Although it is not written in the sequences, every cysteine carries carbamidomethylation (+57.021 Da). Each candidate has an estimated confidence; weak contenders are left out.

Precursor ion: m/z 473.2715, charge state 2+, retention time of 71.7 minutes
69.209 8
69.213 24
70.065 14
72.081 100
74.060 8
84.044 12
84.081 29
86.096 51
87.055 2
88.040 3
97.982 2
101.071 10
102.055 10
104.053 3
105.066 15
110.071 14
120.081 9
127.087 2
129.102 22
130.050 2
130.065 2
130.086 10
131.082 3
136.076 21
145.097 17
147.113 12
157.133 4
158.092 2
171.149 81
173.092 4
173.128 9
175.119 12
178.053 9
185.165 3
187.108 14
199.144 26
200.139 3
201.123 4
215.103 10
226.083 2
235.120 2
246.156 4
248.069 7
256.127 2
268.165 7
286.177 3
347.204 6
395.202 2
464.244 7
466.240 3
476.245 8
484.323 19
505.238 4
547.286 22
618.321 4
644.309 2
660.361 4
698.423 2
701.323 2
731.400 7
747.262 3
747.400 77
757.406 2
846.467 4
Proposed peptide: VVSLAEATR - high, 99%
Mass error: -0.7 ppm
Matched intensity: 61%
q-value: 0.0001
Source protein: Acetyl-CoA hydrolase (acer-1, Q18599)
Order taken from the database: A7-T8
Marked peaks:
imm. V	72.081
imm. T	74.060
imm. E-H2O	84.044
imm. L/I	86.096
imm. E	102.055
internal AT-CO	145.097
y(1)-NH3	158.092
a(2)	171.149
internal AT	173.092
internal SL-CO	173.128
y(1)	175.119
internal VS	187.108
b(2)	199.144
internal SL	201.123
b(3)-H2O	268.165
b(3)	286.177
y(3)	347.204
y(4)	476.245
y(5)	547.286
y(6)	660.361
y(7)	747.400
y(8)	846.467

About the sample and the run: Organism: Caenorhabditis elegans. Young adult worms sonicated in PTS buffer; biotinylated proteins enriched on streptavidin agarose; reduced, alkylated, trypsin digested, detergent removed, C18 desalted. Sample conditions: material: whole animals, neuronal proteins labelled by TurboID; genotype: pkc-1(nj3) loss of function; pan-neuronal TurboID; time: young adult; extract: streptavidin-enriched proteins, total peptides. Digestion of the proteins employed trypsin. Mass spectrometer Q Exactive HF, fragmentation HCD.